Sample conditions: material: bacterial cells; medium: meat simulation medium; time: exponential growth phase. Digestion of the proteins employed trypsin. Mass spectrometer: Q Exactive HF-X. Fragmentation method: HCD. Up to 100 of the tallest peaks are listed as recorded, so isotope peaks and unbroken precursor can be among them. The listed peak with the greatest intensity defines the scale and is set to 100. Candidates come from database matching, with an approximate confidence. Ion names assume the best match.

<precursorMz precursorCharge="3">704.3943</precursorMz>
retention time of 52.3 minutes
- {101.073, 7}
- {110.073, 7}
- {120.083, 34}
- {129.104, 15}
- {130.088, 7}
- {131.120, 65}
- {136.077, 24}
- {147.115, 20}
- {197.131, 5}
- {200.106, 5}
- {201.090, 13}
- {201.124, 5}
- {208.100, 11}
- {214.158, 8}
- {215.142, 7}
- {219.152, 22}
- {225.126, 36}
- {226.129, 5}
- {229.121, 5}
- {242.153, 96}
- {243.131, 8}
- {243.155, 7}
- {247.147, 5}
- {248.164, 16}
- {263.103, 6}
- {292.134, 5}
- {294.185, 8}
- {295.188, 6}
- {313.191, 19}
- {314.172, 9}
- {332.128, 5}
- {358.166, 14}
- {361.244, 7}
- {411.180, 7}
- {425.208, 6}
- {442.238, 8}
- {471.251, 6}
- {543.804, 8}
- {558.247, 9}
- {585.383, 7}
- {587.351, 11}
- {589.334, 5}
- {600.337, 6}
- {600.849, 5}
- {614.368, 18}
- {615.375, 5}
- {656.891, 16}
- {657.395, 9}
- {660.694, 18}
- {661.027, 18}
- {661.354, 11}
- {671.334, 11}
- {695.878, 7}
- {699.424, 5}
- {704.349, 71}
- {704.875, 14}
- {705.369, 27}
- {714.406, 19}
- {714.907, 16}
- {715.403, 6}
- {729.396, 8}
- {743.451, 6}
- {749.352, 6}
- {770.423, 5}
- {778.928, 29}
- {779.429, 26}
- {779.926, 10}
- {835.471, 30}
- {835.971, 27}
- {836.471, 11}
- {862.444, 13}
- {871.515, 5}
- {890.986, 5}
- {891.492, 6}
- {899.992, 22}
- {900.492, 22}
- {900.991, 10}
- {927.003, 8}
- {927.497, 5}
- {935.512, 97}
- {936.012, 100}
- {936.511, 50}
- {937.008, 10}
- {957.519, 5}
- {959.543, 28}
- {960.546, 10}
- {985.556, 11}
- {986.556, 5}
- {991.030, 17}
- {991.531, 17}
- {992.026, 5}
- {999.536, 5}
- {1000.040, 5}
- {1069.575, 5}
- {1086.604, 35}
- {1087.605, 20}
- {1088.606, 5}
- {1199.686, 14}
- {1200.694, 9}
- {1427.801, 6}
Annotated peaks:
  936.01 y16(2+) M+1
  935.51 y16(2+)
  242.15 b2
  936.51 y16(2+) M+2
  225.13 b2-17
  1086.60 y9
  835.47 y14(2+)
  778.93 y13(2+)
  835.97 y14(2+) M+1
  779.43 y13(2+) M+1
  900.49 y15(2+) M+1
  899.99 y15(2+)
  147.12 y1
  1087.61 y9 M+1
  313.19 b3
  714.41 y12(2+)
  991.53 y17-17(2+) M+1
  991.03 y17-17(2+)
  248.16 y2
  656.89 y11(2+)
  714.91 y12(2+) M+1
  129.10 y1-18
  1199.69 y10
  358.17 internal-LED
  201.09 internal-AE
  836.47 y14(2+) M+2
  587.35 y5
  985.56 y8
  779.93 y13(2+) M+2
  937.01 y16(2+) M+3
  900.99 y15(2+) M+2
  657.40 y11(2+) M+1
  1200.69 y10 M+1
  543.80 y9(2+)
  442.24 b4
  927.00 y16-17(2+)
  214.16 a2
  243.16 b2 M+1
  130.09 y1-17
  101.07 imm. Q
  215.14 internal-IT
  425.21 b4-17
  715.40 y12(2+) M+2
  743.45 y6
  1427.80 y12
  471.25 internal-LEDL
  891.49 y15-18(2+) M+1
  927.50 y16-17(2+) M+1
  1000.04 y17(2+) M+1
  1069.58 y9-17
  999.54 y17(2+)
  871.52 y7
  1088.61 y9 M+2
  992.03 y17-17(2+) M+2
  986.56 y8 M+1
  197.13 internal-IT-18
  200.11 internal-QA
  226.13 b2-17 M+1
  890.99 y15-18(2+)
  229.12 internal-DL
  201.12 internal-DL-28
Putative peptide: LQAELEDLITNQRPEITK
Posterior probability: 99%
Modifications: none
Error: +16.1 ppm
Bond coverage: 15 of 17
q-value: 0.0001
Residues the ladder does not order: P14-I16